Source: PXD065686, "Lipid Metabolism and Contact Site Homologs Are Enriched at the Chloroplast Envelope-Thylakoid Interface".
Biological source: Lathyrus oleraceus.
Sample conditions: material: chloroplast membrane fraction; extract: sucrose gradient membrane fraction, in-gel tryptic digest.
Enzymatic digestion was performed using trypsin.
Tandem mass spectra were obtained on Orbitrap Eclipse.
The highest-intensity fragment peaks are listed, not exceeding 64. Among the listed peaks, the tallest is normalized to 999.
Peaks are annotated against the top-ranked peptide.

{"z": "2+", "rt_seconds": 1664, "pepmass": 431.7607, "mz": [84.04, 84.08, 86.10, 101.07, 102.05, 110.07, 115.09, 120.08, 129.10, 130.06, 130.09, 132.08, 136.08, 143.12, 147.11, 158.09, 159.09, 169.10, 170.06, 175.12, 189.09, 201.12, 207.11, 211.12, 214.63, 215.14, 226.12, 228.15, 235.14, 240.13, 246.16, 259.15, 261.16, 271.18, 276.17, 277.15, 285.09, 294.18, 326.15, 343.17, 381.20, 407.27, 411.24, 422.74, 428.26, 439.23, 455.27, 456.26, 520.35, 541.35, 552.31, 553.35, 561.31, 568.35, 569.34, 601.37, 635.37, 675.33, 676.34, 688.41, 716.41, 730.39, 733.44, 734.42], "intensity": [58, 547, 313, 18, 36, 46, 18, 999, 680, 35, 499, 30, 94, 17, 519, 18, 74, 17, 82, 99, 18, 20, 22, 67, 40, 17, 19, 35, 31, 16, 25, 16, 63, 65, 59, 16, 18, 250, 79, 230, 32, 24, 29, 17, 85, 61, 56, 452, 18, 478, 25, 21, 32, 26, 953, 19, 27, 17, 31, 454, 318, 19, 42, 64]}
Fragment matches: 147.11 -> y1 +K, 294.18 -> y2 +F, 407.27 -> y3 +L, 520.35 -> y4 +L, 635.37 -> y5 +D, 228.15 -> b2 +AR, 343.17 -> b3 +D, 456.26 -> b4 +L, 569.34 -> b5 +L, 716.41 -> b6 +F, 129.10 -> y1-H2O, 130.09 -> y1-NH3, 277.15 -> y2-NH3, 211.12 -> b2-NH3, 326.15 -> b3-NH3, 439.23 -> b4-NH3, 552.31 -> b5-NH3, 276.17 -> b5-H2O^2+, 428.26 -> a4, 541.35 -> a5, 688.41 -> a6, 84.08 -> immonium K-NH3, 86.10 -> immonium L/I, 120.08 -> immonium F
Peptide candidates: {"ARDLLFK": "99%"}
Mods: none
Mass error: -0.5 ppm
Bond coverage: 5 of 6
Residues whose order the peaks leave open: A1-R2